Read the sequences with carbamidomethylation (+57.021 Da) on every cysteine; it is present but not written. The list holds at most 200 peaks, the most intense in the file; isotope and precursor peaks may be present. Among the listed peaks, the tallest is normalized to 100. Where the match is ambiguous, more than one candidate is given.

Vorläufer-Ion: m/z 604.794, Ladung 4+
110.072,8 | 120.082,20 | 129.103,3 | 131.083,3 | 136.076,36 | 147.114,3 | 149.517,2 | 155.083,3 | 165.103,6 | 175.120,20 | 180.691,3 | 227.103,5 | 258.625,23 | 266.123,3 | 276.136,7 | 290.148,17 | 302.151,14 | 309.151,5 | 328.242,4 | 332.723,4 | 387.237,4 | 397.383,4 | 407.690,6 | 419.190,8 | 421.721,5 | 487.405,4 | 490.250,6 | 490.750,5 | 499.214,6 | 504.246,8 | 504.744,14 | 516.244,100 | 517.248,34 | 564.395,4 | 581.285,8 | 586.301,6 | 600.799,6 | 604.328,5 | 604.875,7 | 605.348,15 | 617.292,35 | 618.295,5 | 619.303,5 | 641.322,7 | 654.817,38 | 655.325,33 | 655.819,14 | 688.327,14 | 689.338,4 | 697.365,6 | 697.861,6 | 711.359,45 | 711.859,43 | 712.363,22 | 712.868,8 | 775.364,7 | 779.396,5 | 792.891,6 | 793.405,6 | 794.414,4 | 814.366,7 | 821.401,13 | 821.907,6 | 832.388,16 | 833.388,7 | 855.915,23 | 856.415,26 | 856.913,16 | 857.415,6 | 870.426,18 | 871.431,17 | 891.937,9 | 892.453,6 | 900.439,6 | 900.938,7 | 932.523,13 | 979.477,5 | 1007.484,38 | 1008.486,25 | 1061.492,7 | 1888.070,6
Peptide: YTQRSPHHPGFLYGSATPEDR
Match probability: 0.99
Not ruled out: none
Mods: none | Molecular formula: C107H154N32O33 | Monoisotopic mass: 2415.1356 Da | Matched intensity: 75% | Residues whose order the peaks leave open: Y1-H7, P9-G10
Peak annotations:
  175.120 y1
  290.148 y2
  419.190 y3
  516.244 y4
  258.625 y4++
  617.292 y5
  309.151 y5++
  688.327 y6
  775.364 y7
  832.388 y8
  870.426 b7
  1007.484 b8
  504.246 b8++
  581.285 b10++
  654.817 b11++
  711.359 b12++
  792.891 b13++
  821.401 b14++
  900.439 b16++
  499.214 y4-NH3
  814.366 y8-H2O
  407.690 y8-H2O++
  855.915 b15-H2O++
  155.083 internal PG
  227.103 internal PE
  302.151 internal PGF
  110.072 immonium H
  120.082 immonium F
  136.076 immonium Y
  517.248 y4 13C
  618.295 y5 13C
  711.859 b12++ 13C
  712.363 b12++ 13C2
  712.868 b12++ 13C3
  821.907 b14++ 13C
  833.388 y8 13C
  856.415 b15-H2O++ 13C
  856.913 b15-H2O++ 13C2
  857.415 b15-H2O++ 13C3
  871.431 b7 13C
  900.938 b16++ 13C
  1008.486 b8 13C

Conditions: The sample was obtained from Homo sapiens. The peptides come from proteins digested with trypsin. Fragmentation method: HCD.